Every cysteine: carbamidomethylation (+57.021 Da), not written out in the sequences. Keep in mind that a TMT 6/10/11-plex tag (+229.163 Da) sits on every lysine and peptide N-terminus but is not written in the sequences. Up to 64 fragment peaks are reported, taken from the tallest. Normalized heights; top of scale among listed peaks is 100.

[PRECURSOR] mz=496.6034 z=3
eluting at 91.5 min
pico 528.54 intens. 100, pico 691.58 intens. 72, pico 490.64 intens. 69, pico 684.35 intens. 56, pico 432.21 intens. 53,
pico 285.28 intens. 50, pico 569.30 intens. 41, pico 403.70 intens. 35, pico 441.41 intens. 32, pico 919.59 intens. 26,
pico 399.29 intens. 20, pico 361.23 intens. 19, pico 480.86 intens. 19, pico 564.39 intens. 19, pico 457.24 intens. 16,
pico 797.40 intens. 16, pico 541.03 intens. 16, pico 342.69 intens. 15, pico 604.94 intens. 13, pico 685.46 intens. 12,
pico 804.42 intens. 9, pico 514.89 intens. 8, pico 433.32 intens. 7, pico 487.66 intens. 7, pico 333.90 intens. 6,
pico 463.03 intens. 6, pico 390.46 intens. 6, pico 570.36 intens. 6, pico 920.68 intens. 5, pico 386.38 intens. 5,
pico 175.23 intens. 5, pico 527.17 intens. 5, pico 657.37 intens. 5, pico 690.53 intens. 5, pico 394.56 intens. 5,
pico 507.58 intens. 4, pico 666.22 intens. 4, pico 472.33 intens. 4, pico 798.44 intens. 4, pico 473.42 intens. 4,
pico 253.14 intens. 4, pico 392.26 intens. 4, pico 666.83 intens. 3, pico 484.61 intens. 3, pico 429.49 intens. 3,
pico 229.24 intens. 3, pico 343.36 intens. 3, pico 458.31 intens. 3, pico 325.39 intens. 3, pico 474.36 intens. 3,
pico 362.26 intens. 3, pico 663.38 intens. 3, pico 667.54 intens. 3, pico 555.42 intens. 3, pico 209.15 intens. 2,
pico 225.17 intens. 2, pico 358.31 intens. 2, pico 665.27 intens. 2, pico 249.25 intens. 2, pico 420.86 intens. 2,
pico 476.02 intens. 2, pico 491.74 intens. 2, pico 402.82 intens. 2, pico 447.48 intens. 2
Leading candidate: GVAAYLDHAWR [confident, 99%]
Mods: only the fixed ones; Formula: C66[13C]4H103N18[15N]O17; Calculated monoisotopic mass: 1486.7884 Da; Precursor mass error: -0.0 ppm; Bond coverage: 9 of 10; Precursor neutral mass: 1486.788 Da
Peak labels:
175.23: y1+
285.28: y4++
342.69: y5++
358.31: a2+
361.23: y2+
362.26: y2+ iso1
386.38: b2+
399.29: y6++
432.21: y3+
433.32: y3+ iso1
457.24: b3+
458.31: b3+ iso1
480.86: y7++
490.64: parent-H2O+++
528.54: b8++ or b4+
564.39: b9++
569.30: y4+
570.36: y4+ iso1
657.37: b10++
684.35: y5+
685.46: y5+ iso1
797.40: y6+
798.44: y6+ iso1
804.42: b6+
919.59: b7+
920.68: b7+ iso1

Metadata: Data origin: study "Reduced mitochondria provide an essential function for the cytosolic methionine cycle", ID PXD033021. The sample under study is from Paratrimastix pyriformis. Sample details: material: cells; tmt channels: differential centrifugation subcellular fractions (LOPIT). The enzyme used for digestion was trypsin. These are CID spectra acquired on Orbitrap Fusion. The fragment scans are low resolution (about ±0.5 m/z).